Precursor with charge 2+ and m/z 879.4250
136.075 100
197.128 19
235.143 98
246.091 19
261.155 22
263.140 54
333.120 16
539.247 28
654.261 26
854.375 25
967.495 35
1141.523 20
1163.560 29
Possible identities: {"VYMNSPVLSIDYDNK": 0.90}
Modified residues: none
Calculated monoisotopic mass: 1756.8342 Da
Explained intensity: 83%
Bond coverage: 5 of 14
Peak identities:
  261.155 y_2
  539.247 y_4
  654.261 y_5
  854.375 y_7
  263.140 b_2
  235.143 a_2
  197.128 int. PV
  246.091 int. MN
  333.120 int. MNS
  136.075 immonium Y

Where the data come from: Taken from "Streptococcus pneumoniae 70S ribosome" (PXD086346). Organism of origin: Streptococcus pneumoniae TIGR4. The sample: strain: TIGR4; material: purified 70S ribosome; extract: in-gel trypsin digest, three gel slices. Enzyme used for proteolysis: trypsin. MS instrument: Q Exactive HF.